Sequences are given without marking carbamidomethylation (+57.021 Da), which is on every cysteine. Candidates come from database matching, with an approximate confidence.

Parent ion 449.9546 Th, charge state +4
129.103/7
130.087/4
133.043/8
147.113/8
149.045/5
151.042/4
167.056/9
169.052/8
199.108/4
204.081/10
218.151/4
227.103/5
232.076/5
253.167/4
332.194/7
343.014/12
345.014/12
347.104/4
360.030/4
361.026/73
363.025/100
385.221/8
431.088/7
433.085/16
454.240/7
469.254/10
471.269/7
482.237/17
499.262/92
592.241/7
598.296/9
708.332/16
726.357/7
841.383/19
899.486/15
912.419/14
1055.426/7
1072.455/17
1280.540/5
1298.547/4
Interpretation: LRDNPECADQEHNAK - 0.99
Calculated mass: 1795.7908 Da; Intensity explained: 53%; Cleavages seen: 11 of 14; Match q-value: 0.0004; Source protein: Phosphoribosylformylglycinamidine synthase (purL, A0A330GIM3); Taxon: Enterobacter cloacae; Order taken from the database: L1-D3, P5-E6
What each peak is: 499.262 [b4] | 841.383 [y7] | 1072.455 [y9] | 482.237 [b4-NH3] | 708.332 [b6-NH3] | 912.419 [y8] | 204.081 [internal-CA-CO] | 469.254 [y4] | 598.296 [y5] | 385.221 [b3] | 133.043 [C(cam) immonium] | 147.113 [y1] | 129.103 [y1-H2O] | 471.269 [a4] | 332.194 [y3] | 592.241 [y10-H2O 2+] | 1055.426 [y9-NH3] | 726.357 [y6] | 227.103 [internal-PE] | 1280.540 [y11-H2O] | 232.076 [internal-CA] | 347.104 [internal-CAD] | 253.167 [b2-NH3] | 1298.547 [y11] | 130.087 [y1-NH3] | 218.151 [y2] | 199.108 [internal-PE-CO]

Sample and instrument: Sample organism: Enterobacter cloacae. Experimental condition: strain: ATCC 23355; material: cell lysate; extract: streptavidin enrichment of click-labelled proteins. The proteins were cleaved with trypsin. Instrument | Q Exactive Plus. These are deconvoluted peaks, so an ion of higher charge, the precursor included, can appear at its 1+ m/z.